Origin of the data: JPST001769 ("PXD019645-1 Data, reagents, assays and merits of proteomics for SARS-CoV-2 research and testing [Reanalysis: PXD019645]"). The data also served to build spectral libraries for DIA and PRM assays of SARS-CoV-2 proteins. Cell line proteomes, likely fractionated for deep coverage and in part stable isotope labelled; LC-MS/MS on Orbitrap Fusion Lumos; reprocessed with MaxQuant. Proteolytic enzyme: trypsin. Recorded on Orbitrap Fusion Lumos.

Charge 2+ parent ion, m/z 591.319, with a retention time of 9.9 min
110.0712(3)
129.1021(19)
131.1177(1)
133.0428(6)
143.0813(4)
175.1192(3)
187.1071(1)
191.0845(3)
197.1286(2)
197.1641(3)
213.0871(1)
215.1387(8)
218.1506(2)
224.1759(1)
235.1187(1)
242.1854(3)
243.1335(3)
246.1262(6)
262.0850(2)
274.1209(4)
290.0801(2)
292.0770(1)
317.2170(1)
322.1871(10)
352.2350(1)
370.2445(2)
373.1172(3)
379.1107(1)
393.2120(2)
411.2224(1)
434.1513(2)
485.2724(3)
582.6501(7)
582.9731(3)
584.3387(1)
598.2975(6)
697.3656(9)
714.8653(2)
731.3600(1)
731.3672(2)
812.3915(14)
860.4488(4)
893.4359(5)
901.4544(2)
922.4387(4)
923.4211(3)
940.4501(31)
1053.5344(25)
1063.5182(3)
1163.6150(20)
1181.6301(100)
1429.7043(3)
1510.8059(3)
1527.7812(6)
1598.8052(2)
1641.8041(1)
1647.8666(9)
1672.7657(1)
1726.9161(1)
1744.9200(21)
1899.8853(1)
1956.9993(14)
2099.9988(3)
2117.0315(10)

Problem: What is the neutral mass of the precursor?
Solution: Result 1180.623 Da; calc: (m/z − 1.00728) × 2.

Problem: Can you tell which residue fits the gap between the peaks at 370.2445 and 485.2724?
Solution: Taking the difference yields 115.0279, in agreement with aspartate (D), residue mass 115.0269.

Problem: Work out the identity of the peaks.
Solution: [(175.1192, "y1"), (322.1871, "y2"), (598.2975, "y4"), (697.3656, "y5"), (812.3915, "y6"), (940.4501, "y7"), (1053.5344, "y8"), (242.1854, "b2"), (370.2445, "b3"), (485.2724, "b4"), (584.3387, "b5"), (860.4488, "b7"), (922.4387, "y7-H2O"), (923.4211, "y7-NH3"), (224.1759, "b2-H2O"), (352.2350, "b3-H2O"), (1181.6301, "parent")]

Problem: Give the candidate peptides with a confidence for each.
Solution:
- KLQDVFEFR 0.99
Probable co-eluting peptide: ELVSMC(cam)IC(cam)PDPHQRPDIGYVHQVAK, 5+, precursor 590.69. Ions: y2 218.1506, b2 243.1335, y3 317.2170, y13 1510.8059, y14 1647.8666, y15 1744.9200, y17 1956.9993, y18 2117.0315